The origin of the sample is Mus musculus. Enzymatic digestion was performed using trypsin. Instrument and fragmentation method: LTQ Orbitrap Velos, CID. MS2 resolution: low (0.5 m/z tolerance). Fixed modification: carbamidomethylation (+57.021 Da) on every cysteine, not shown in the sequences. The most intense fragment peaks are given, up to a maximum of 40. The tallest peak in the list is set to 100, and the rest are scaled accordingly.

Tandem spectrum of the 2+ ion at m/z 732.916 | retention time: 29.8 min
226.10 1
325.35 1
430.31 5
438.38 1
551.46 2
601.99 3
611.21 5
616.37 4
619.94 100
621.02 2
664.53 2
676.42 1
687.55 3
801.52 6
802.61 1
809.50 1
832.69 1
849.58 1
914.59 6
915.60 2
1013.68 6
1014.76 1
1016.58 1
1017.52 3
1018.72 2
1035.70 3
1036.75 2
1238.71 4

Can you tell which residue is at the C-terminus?
It is arginine (R).

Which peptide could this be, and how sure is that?
LLPQVLNAWSTGR[Label:13C(6)15N(4)]
Reliability: confident
Other possibilities: none

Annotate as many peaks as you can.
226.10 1 unknown
325.35 1 unknown
430.31 5 y4
438.38 1 unknown
551.46 2 b5
601.99 3 unknown
611.21 5 unknown
616.37 4 y5
619.94 100 y11^2+
621.02 2 unknown
664.53 2 b6
676.42 1 unknown
687.55 3 y6
801.52 6 y7
802.61 1 y7 isotope
809.50 1 unknown
832.69 1 unknown
849.58 1 b8
914.59 6 y8
915.60 2 y8 isotope
1013.68 6 y9
1014.76 1 y9 isotope
1016.58 1 unknown
1017.52 3 unknown
1018.72 2 unknown
1035.70 3 b9
1036.75 2 b9 isotope
1238.71 4 y11

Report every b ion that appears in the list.
b5, b6, b8 and b9.

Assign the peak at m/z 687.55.
The peak at m/z 687.55 comes from y6, that is, the last 6 residues (AWSTGR), charge 1+.

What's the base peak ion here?
m/z 619.94 is due to y11^2+, that is, the last 11 residues (PQVLNAWSTGR), charge 2+.